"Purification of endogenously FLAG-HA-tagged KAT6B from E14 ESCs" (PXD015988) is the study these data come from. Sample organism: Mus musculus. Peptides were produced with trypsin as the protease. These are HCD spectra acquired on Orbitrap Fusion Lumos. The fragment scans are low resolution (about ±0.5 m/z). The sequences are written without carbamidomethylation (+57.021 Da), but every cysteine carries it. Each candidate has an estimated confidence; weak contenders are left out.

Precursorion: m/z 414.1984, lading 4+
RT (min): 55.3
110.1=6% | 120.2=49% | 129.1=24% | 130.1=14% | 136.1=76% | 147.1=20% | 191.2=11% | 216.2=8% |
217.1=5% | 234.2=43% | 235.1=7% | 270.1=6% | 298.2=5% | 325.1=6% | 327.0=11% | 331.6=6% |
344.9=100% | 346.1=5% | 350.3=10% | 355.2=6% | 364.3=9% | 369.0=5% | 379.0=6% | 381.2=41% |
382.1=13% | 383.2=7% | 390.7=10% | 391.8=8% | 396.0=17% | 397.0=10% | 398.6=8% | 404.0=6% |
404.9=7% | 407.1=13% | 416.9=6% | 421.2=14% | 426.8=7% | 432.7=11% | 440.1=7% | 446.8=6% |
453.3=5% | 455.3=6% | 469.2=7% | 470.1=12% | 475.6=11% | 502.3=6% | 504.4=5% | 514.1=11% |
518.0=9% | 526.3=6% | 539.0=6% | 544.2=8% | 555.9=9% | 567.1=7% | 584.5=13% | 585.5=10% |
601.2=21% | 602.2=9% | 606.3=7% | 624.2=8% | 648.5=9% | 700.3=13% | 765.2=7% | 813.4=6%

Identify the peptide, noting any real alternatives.
  NDEKGCHLVGYFSK [very strong, 99%]

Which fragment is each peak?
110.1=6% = imm(H) | 120.2=49% = imm(F) | 129.1=24% = y1-H2O+ | 130.1=14% = ? | 136.1=76% = imm(Y) | 147.1=20% = y1+ | 191.2=11% = y3++ | 216.2=8% = y2-H2O+ |
217.1=5% = ? | 234.2=43% = y2+ | 235.1=7% = ? | 270.1=6% = ? | 298.2=5% = ? | 325.1=6% = ? | 327.0=11% = ? | 331.6=6% = ? |
344.9=100% = ? | 346.1=5% = ? | 350.3=10% = ? | 355.2=6% = ? | 364.3=9% = ? | 369.0=5% = ? | 379.0=6% = ? | 381.2=41% = y3+ |
382.1=13% = y3+ M+1 | 383.2=7% = ? | 390.7=10% = ? | 391.8=8% = ? | 396.0=17% = ? | 397.0=10% = ? | 398.6=8% = ? | 404.0=6% = ? |
404.9=7% = ? | 407.1=13% = y7++ | 416.9=6% = ? | 421.2=14% = b7++ | 426.8=7% = ? | 432.7=11% = y11+++ | 440.1=7% = ? | 446.8=6% = ? |
453.3=5% = ? | 455.3=6% = ? | 469.2=7% = ? | 470.1=12% = ? | 475.6=11% = y12+++ or y8++ | 502.3=6% = ? | 504.4=5% = ? | 514.1=11% = y13+++ |
518.0=9% = ? | 526.3=6% = ? | 539.0=6% = ? | 544.2=8% = ? | 555.9=9% = y9++ or b10++ | 567.1=7% = ? | 584.5=13% = y10++ | 585.5=10% = ? |
601.2=21% = y5+ | 602.2=9% = y5+ M+1 | 606.3=7% = ? | 624.2=8% = ? | 648.5=9% = y11++ | 700.3=13% = y6+ | 765.2=7% = ? | 813.4=6% = y7+